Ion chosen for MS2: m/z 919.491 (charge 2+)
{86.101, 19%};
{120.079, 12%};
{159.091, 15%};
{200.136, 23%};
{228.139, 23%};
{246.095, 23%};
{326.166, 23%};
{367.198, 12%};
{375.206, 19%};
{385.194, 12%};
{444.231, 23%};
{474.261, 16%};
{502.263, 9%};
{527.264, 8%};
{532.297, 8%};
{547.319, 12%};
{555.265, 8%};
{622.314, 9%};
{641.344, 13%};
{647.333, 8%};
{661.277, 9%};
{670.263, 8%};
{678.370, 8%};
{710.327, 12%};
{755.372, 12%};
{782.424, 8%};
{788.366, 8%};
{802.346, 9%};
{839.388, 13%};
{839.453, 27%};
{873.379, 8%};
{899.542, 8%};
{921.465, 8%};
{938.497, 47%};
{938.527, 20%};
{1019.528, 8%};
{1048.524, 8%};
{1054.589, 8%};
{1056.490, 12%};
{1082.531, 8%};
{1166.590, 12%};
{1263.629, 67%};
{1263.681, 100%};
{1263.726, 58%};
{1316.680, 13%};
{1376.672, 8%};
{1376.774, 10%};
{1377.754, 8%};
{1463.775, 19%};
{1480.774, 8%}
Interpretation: NLFSLPIDVPFSGLYR, probability 0.90
Mods: none | Monoisotopic mass: 1836.9774 Da | Explained intensity: 38% | From protein: Cytochrome P450 26A1 (CYP26A1, O43174) | Residues: 220-235 | Taxon: Homo sapiens | Measured neutral mass: 1836.967 Da | Residues whose order the peaks leave open: N1-L2, P6-I7, P10-R16
Peak annotations: Imm-F 120.08 | a2 200.14 | b2 228.14 | b3 375.21 | b4-18 444.23 | y9^2+ 527.26 | y7 839.45 | y8-17 921.47 | y8 938.50 | y11 1263.68 | y12 1376.77 | y13 1463.78

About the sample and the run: Sample from Homo sapiens. Sample conditions: strain: 585A1 induced pluripotent stem cell line; material: cells. The protease here was trypsin. Instrument of acquisition: TripleTOF 5600.